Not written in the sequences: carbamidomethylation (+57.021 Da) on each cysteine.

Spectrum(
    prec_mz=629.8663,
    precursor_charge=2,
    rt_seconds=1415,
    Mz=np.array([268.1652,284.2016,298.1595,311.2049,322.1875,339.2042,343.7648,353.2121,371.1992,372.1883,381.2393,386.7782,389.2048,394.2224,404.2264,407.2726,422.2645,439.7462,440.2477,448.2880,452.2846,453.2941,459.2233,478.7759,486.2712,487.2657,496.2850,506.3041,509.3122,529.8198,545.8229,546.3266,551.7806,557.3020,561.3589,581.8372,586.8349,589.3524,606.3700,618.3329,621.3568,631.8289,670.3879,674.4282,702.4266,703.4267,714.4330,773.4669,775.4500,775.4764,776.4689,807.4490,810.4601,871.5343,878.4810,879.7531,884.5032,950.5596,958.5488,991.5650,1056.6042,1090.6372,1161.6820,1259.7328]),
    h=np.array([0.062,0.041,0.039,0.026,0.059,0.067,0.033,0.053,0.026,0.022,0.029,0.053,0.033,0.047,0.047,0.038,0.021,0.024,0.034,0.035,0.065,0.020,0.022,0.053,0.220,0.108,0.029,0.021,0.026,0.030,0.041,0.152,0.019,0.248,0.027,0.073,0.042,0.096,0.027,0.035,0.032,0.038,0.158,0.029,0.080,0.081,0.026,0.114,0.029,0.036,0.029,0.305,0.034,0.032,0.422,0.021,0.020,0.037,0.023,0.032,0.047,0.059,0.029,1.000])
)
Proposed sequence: PAVLAHIAPQGGK (99%)
Modified residues: none
Chemical formula: C57H95N17O15
Precursor error: -1.0 ppm
Explained intensity: 44%
Bond coverage: 8 of 12
Protein's organism: Caulobacter vibrioides
Assignments:
268.1652 b(3)
322.1875 int LAH
372.1883 y(4)-17
404.2264 y(8)^2+
439.7462 y(9)^2+
452.2846 b(5)
486.2712 y(5)
496.2850 y(10)^2+
545.8229 y(11)^2+
557.3020 y(6)
589.3524 b(6)
621.3568 precursor-17^2+
670.3879 y(7)
702.4266 b(7)
773.4669 b(8)
807.4490 y(8)
878.4810 y(9)
991.5650 y(10)
1090.6372 y(11)
1161.6820 y(12)

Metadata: Organism of origin: Caulobacter vibrioides NA1000. The sample: strain: NA1000; medium: PYE. The protein sample was treated with trypsin for digestion. Acquisition was done on timsTOF Pro.